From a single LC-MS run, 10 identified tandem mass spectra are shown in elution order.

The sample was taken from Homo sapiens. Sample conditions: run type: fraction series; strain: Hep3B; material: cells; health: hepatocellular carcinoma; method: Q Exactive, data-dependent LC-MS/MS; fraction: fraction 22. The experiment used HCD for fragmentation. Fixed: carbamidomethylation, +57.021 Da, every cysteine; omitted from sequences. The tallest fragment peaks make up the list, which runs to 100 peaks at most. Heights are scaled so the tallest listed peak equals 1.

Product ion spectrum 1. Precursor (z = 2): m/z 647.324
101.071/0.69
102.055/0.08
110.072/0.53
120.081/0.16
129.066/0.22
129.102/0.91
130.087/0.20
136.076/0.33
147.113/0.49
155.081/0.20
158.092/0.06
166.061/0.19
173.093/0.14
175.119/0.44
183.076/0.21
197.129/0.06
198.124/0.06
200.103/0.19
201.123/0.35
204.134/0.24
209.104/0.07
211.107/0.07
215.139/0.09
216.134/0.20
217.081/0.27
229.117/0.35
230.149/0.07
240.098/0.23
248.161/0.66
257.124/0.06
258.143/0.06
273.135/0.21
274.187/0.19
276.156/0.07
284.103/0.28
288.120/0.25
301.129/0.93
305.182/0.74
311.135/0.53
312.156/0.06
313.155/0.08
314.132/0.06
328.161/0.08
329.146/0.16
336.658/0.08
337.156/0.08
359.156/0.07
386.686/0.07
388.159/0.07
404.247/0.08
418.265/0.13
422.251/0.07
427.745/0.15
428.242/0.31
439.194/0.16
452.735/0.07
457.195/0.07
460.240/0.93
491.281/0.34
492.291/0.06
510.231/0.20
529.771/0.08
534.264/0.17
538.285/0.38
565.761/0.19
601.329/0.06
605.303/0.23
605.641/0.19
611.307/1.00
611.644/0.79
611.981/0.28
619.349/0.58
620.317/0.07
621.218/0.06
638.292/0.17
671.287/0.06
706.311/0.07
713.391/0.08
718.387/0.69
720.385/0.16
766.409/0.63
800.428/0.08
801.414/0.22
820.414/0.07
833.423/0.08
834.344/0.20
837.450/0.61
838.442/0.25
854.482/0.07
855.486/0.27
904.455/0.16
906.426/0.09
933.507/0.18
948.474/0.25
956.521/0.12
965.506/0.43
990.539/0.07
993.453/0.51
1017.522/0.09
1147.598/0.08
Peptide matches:
1) EAQQAFQSVGTK (prob. 99%)
Ion assignments: y1+ (147.113); y2+ (248.161); y3+ (305.182); y4+ (404.247); y5+ (491.281); y7+ (766.409); y8+ (837.450); y9+ (965.506); b3+ (329.146); y1-H2O+ (129.102); y1-NH3+ (130.087); y2-H2O+ (230.149); y6-H2O+ (601.329); y8-NH3+ (820.414); y9-NH3+ (948.474); y10-H2O++ (538.285); b2-H2O+ (183.076); b3-H2O+ (311.135); b4-H2O+ (439.194); b5-H2O+ (510.231); a1+ (102.055); a2+ (173.093); int(VGT) (258.143); int(AQQ) (328.161); Q immonium (101.071); F immonium (120.081)

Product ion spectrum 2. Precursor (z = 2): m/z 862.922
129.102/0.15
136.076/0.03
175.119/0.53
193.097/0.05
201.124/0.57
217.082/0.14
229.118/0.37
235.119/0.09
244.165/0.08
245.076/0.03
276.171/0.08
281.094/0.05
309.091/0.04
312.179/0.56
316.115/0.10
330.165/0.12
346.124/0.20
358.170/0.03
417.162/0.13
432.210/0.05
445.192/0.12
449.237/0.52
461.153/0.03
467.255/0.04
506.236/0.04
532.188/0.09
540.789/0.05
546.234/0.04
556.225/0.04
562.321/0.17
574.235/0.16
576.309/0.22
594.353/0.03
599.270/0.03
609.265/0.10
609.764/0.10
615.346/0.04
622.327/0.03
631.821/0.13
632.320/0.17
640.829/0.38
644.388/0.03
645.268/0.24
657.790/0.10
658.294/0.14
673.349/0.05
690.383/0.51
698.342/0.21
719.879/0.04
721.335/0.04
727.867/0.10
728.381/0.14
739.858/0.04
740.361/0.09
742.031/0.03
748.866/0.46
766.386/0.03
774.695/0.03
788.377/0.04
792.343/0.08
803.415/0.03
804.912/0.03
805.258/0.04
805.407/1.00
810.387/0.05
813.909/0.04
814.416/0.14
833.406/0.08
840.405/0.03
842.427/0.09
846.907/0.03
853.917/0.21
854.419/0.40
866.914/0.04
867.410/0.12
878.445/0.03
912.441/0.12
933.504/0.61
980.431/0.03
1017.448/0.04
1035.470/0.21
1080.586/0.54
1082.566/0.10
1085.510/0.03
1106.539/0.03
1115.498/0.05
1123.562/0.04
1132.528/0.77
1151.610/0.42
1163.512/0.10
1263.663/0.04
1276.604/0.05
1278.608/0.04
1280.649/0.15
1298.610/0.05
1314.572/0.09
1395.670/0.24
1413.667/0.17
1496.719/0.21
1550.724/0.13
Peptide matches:
1) DITDEAFKDQIHHR (prob. 99%)
Ion assignments: y1+ (175.119); y2+ (312.179); y3+ (449.237); y4+ (562.321); y5+ (690.383); y6+ (805.407); y7+ (933.504); y7++ (467.255); y8++ (540.789); y9+ (1151.610); y9++ (576.309); y10+ (1280.649); y10++ (640.829); y11+ (1395.670); y11++ (698.342); y12+ (1496.719); y12++ (748.866); b2+ (229.118); b3+ (330.165); b4+ (445.192); b5+ (574.235); b6+ (645.268); b7+ (792.343); b9+ (1035.470); b10+ (1163.512); b11+ (1276.604); b12+ (1413.667); b13+ (1550.724); y3-NH3+ (432.210); y5-NH3+ (673.349); y6-NH3+ (788.377); y10-H2O++ (631.821); y10-NH3++ (632.320); y12-H2O++ (739.858); y12-NH3++ (740.361); b5-H2O+ (556.225); b9-H2O+ (1017.448); a2+ (201.124); precursor-H2O++ (853.917); int(TD) (217.082); int(DE) (245.076); int(FK) (276.171); int(DEA) (316.115); int(TDE) (346.124); int(TDEA) (417.162); precursor-H2O++ M+1 (854.419)

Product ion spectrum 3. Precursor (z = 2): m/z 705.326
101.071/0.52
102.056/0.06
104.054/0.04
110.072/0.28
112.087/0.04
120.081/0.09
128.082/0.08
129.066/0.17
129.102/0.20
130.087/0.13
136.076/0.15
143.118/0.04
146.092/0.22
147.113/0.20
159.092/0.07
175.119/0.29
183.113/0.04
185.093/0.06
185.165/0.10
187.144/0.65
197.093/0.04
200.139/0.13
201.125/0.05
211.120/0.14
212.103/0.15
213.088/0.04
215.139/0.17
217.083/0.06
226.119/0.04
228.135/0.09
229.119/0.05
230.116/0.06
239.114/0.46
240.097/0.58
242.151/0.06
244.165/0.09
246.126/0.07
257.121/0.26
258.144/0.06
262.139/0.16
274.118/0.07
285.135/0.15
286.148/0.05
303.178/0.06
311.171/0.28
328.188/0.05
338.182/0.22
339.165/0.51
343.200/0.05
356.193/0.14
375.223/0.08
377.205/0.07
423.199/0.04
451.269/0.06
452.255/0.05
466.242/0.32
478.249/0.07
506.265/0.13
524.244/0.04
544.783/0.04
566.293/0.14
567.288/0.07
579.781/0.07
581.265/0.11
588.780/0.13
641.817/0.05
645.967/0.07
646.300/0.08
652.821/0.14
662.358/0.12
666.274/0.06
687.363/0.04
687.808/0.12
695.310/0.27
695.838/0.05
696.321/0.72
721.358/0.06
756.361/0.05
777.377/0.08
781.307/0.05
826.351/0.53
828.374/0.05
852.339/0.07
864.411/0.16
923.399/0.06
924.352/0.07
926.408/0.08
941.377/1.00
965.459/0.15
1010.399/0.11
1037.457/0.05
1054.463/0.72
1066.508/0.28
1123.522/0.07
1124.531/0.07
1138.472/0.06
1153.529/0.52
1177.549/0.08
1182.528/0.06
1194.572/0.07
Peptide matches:
1) QQVIDMNDYQR (prob. 99%)
Ion assignments: y1+ (175.119); y2+ (303.178); y3+ (466.242); y4+ (581.265); y5+ (695.310); y6+ (826.351); y7+ (941.377); y8+ (1054.463); y9+ (1153.529); b2+ (257.121); b3+ (356.193); y2-NH3+ (286.148); y7-NH3+ (924.352); b2-H2O+ (239.114); b2-NH3+ (240.097); b3-H2O+ (338.182); b3-NH3+ (339.165); b4-H2O+ (451.269); b5-H2O+ (566.293); b8-H2O+ (926.408); a1+ (101.071); precursor-H2O++ (696.321); int(QV-CO) (200.139); int(ID-CO) (201.125); int(QV) (228.135); int(ID) (229.119); int(VID) (328.188); M immonium (104.054); R-NH3 immonium (112.087); Y immonium (136.076)

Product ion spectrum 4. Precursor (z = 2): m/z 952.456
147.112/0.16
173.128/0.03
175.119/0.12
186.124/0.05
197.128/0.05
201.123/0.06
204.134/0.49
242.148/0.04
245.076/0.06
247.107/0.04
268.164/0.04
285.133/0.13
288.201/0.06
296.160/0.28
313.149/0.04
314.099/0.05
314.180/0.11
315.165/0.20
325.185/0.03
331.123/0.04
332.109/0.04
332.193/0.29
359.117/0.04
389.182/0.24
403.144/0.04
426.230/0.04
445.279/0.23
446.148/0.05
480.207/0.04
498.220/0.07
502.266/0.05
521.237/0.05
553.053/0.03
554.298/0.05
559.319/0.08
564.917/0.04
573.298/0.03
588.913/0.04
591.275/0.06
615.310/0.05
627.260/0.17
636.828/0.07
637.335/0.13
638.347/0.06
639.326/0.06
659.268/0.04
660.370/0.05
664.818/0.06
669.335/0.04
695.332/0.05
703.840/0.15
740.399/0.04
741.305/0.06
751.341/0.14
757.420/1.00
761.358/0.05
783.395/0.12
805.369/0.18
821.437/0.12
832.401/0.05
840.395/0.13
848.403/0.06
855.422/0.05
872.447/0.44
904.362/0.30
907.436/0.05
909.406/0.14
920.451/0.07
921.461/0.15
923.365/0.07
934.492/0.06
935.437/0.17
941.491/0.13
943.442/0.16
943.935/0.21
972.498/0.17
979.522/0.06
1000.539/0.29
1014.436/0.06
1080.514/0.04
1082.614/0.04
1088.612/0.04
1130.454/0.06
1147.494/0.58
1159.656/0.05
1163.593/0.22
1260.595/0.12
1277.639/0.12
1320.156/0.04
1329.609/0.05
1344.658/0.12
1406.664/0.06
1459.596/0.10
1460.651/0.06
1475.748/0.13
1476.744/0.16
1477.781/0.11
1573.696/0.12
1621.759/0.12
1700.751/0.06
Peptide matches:
1) [-17.0265]-QIASDENYKDPTNLQGK (prob. 99%)
Ion assignments: y1+ (147.112); y2+ (204.134); y3+ (332.193); y4+ (445.279); y5+ (559.319); y6+ (660.370); y7+ (757.420); y8+ (872.447); y9+ (1000.539); y10+ (1163.593); y11+ (1277.639); y11++ (639.326); y12+ (1406.664); y12++ (703.840); y13++ (761.358); y15++ (840.395); b3+ (296.160); b5+ (498.220); b6+ (627.260); b7+ (741.305); b8+ (904.362); b10+ (1147.494); b15+ (1700.751); y2-H2O+ (186.124); y3-H2O+ (314.180); y3-NH3+ (315.165); y7-NH3+ (740.399); y8-NH3+ (855.422); y10-H2O++ (573.298); y12-NH3++ (695.332); b5-H2O+ (480.207); b9-H2O+ (1014.436); b10-NH3+ (1130.454); a2+ (197.128); a3+ (268.164); precursor-H2O++ (943.442); precursor-NH3++ (943.935); int(LQ) (242.148); int(DE) (245.076); int(PTN) (313.149); int(SDE-H2O) (314.099); int(SDE) (332.109); int(DEN) (359.117); int(ASDE) (403.144); int(SDEN) (446.148); int(NYKD) (521.237)
Likely co-fragmented peptide: FHPDTDDVPVPAPAGDQK (2+, m/z 953.45): b2+ (285.133); y6+ (615.310); y8+ (783.395); y10+ (979.522); y16+ (1621.759)

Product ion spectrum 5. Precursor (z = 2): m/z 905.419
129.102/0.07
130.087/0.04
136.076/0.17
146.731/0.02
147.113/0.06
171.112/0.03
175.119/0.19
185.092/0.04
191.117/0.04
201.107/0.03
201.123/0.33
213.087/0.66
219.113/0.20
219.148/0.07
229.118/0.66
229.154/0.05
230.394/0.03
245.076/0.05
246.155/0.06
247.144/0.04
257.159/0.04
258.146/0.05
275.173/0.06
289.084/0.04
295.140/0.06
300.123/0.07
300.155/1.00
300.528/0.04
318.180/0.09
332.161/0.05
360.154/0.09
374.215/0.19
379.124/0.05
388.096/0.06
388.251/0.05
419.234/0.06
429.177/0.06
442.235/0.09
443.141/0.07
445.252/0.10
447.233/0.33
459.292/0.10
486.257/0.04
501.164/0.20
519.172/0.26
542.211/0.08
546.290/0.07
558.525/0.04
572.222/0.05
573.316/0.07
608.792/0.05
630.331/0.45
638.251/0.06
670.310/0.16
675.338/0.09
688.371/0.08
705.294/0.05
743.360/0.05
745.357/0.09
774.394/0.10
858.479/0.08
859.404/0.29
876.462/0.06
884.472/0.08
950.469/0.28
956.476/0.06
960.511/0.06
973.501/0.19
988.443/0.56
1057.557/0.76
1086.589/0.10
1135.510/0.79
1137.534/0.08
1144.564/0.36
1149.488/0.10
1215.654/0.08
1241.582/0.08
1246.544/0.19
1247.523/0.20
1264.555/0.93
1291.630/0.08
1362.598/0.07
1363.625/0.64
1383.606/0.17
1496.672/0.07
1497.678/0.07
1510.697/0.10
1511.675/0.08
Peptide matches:
1) DIAFVEFENDGQAGAAR (prob. 90%)
Ion assignments: y1+ (175.119); y2+ (246.155); y4+ (374.215); y5+ (445.252); y6+ (573.316); y7+ (630.331); y8+ (745.357); y9+ (859.404); y10+ (988.443); y11+ (1135.510); y12+ (1264.555); y13+ (1363.625); y14+ (1510.697); b2+ (229.118); b3+ (300.155); b5+ (546.290); b6+ (675.338); y12-H2O+ (1246.544); y12-NH3+ (1247.523); a2+ (201.123); int(AF-CO) (191.117); int(AF) (219.113); int(FV-CO) (219.148); int(FV) (247.144); int(AFV) (318.180)

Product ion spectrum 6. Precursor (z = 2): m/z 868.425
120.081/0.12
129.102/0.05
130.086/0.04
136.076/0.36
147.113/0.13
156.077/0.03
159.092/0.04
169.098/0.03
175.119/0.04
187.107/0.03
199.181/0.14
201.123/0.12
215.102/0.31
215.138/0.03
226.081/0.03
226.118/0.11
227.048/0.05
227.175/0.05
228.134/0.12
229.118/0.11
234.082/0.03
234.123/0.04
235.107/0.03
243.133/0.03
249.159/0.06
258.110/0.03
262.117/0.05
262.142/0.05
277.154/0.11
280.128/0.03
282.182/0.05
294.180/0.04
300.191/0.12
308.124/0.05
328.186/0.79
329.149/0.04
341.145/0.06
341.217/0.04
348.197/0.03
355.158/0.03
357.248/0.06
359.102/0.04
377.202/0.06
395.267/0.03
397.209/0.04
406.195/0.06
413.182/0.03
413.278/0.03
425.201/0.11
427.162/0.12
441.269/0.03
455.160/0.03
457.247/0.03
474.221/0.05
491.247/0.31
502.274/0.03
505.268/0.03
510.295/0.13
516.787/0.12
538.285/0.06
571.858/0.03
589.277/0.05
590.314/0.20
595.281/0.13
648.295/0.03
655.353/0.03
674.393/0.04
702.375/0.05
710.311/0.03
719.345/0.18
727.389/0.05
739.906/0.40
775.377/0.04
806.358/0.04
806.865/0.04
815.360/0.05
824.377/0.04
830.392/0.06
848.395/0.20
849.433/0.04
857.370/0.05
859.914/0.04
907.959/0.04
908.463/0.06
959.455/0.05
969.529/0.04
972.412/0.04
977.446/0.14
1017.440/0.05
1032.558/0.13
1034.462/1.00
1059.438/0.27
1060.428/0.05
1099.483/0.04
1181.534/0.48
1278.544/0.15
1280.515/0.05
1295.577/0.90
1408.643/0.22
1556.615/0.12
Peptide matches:
1) VDIINFGEEEVNTEK (prob. 99%)
Ion assignments: y1+ (147.113); y3+ (377.202); y4+ (491.247); y5+ (590.314); y6+ (719.345); y7+ (848.395); y8+ (977.446); y9+ (1034.462); y10+ (1181.534); y11+ (1295.577); y11++ (648.295); y12+ (1408.643); b2+ (215.102); b3+ (328.186); b4+ (441.269); b6+ (702.375); y1-H2O+ (129.102); y1-NH3+ (130.086); y4-NH3+ (474.221); y7-H2O+ (830.392); y9-NH3+ (1017.440); y11-NH3+ (1278.544); b5-NH3+ (538.285); a2+ (187.107); a3+ (300.191); a4+ (413.278); precursor-NH3++ (859.914); int(II-CO) (199.181); int(DI-CO) (201.123); int(II) (227.175); int(IN) (228.134); int(DI) (229.118); int(NF-CO) (234.123); int(NF) (262.117); int(IIN) (341.217); F immonium (120.081)

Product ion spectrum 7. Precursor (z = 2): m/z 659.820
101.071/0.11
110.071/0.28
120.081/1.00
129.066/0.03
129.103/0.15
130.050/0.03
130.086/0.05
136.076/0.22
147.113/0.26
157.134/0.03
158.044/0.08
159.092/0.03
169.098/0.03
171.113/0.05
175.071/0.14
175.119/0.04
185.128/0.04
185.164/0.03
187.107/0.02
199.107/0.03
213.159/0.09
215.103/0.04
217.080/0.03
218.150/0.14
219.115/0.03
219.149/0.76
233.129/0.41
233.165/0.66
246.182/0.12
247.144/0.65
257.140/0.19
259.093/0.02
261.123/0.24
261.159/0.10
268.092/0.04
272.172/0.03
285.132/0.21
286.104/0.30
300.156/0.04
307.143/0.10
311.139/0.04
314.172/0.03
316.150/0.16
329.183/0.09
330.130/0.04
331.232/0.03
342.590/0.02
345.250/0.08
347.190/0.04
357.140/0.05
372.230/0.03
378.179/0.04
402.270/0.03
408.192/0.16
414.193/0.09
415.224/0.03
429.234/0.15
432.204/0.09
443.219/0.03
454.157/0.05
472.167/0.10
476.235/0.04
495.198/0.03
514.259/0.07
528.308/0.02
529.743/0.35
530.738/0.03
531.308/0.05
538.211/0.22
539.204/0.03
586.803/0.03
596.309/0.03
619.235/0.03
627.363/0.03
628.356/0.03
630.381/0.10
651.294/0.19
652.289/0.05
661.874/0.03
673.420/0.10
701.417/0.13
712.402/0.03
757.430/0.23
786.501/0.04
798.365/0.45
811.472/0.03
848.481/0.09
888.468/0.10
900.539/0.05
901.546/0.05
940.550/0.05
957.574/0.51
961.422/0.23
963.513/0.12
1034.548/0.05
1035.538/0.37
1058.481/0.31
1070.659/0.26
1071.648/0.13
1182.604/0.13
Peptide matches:
1) FIPYFICACK (prob. 99%)
Ion assignments: y1+ (147.113); y2+ (307.143); y3+ (378.179); y4+ (538.211); y5+ (651.294); y6+ (798.365); y7+ (961.422); y8+ (1058.481); y8++ (529.743); b2+ (261.159); y1-H2O+ (129.103); y1-NH3+ (130.086); a2+ (233.165); int(PYF) (408.192); F immonium (120.081); Y immonium (136.076)

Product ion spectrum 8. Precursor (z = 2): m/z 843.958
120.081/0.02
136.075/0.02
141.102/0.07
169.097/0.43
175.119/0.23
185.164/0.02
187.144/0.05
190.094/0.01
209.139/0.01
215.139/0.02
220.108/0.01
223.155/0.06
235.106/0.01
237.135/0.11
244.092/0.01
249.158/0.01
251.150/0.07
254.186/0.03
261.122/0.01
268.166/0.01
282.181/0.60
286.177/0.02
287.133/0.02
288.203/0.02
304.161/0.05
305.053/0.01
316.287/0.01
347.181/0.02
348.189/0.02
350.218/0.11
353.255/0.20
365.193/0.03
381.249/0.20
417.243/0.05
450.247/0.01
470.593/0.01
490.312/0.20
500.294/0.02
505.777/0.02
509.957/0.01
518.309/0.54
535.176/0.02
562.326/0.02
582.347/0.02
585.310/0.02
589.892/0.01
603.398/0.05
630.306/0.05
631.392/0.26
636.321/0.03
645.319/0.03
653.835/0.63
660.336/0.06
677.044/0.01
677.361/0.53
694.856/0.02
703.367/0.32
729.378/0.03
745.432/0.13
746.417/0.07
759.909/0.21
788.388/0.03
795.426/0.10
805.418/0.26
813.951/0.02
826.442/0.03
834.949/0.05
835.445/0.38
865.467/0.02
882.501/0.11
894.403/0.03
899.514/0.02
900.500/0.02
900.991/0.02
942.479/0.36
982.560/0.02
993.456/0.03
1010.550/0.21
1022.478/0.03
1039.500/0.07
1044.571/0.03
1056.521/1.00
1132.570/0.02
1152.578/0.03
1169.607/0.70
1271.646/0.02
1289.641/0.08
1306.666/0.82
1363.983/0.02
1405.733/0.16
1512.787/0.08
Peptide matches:
1) PAIVHINHQPYLER (prob. 99%)
Ion assignments: y1+ (175.119); y2+ (304.161); y3+ (417.243); y5+ (677.361); y6+ (805.418); y7+ (942.479); y8+ (1056.521); y9+ (1169.607); y9++ (585.310); y10+ (1306.666); y10++ (653.835); y11+ (1405.733); y11++ (703.367); y12++ (759.909); y13++ (795.426); b2+ (169.097); b3+ (282.181); b4+ (381.249); b5+ (518.309); b6+ (631.392); b7+ (745.432); b8+ (882.501); b9+ (1010.550); b9++ (505.777); b13+ (1512.787); y2-NH3+ (287.133); y5-NH3+ (660.336); y6-NH3+ (788.388); y8-NH3+ (1039.500); y9-NH3+ (1152.578); y10-NH3+ (1289.641); y10-NH3++ (645.319); y11-NH3++ (694.856); b5-H2O+ (500.294); b8-NH3+ (865.467); a2+ (141.102); a3+ (254.186); a4+ (353.255); a5+ (490.312); a6+ (603.398); a9+ (982.560); precursor-H2O++ (834.949); precursor-NH3++ (835.445); int(VH-CO) (209.139); int(HI-CO) (223.155); int(VH) (237.135); int(HI) (251.150); int(PY) (261.122); int(IVH) (350.218); int(HIN) (365.193); Y immonium (136.075)

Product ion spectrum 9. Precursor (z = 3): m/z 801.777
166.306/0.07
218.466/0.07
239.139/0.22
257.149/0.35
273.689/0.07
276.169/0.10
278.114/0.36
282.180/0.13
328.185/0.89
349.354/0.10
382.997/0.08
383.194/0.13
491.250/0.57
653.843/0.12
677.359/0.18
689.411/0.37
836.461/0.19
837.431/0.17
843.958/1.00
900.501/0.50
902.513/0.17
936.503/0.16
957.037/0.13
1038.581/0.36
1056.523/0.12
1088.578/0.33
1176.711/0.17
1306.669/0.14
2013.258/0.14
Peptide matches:
1) [+42.0106]-TLAYLLPAIVHINHQPYLER (prob. 90%)
Ion assignments: y5+ (677.359); y8+ (1056.523); y10+ (1306.669); y10++ (653.843); y14++ (843.958); y15++ (900.501); y16++ (957.037); y17++ (1038.581); b2+ (257.149); b3+ (328.185); b4+ (491.250); b2-H2O+ (239.139); int(LPA) (282.180)

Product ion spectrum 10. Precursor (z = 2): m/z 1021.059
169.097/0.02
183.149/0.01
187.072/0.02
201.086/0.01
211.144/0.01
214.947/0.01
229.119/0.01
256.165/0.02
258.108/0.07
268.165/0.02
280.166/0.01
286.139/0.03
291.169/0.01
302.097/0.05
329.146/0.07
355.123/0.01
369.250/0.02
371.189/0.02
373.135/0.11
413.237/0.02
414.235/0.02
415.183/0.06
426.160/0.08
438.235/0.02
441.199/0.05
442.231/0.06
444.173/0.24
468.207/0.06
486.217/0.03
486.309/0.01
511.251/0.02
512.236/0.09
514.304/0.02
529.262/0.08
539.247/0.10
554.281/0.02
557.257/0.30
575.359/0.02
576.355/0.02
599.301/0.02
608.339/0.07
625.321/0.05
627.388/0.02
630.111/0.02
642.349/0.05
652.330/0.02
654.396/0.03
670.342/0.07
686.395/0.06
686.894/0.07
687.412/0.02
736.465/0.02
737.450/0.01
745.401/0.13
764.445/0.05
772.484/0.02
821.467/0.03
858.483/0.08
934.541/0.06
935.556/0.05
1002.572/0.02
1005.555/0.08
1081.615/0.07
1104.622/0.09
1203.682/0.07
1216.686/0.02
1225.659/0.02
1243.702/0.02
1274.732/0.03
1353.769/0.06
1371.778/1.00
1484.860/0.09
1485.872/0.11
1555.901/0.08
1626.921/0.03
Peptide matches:
1) LDGEAALPAVVFLHGLFGSK (prob. 99%)
Ion assignments: y3+ (291.169); y4+ (438.235); y6+ (608.339); y7+ (745.401); y8+ (858.483); y9+ (1005.555); y10+ (1104.622); y11+ (1203.682); y12+ (1274.732); y13+ (1371.778); y13++ (686.395); y14+ (1484.860); y15+ (1555.901); y16+ (1626.921); b2+ (229.119); b3+ (286.139); b4+ (415.183); b5+ (486.217); b6+ (557.257); b7+ (670.342); y13-H2O+ (1353.769); b5-H2O+ (468.207); b6-H2O+ (539.247); b7-H2O+ (652.330); a6+ (529.262); a7+ (642.349); int(PA) (169.097); int(LP-CO) (183.149); int(GE) (187.072); int(EA) (201.086); int(LP) (211.144); int(AAL) (256.165); int(GEA) (258.108); int(PAV) (268.165); int(DGE) (302.097); int(GEAA) (329.146); int(DGEA) (373.135); int(PAVVF) (514.304); int(PAVVFL) (627.388); y13++ M+1 (686.894); y14+ M+1 (1485.872)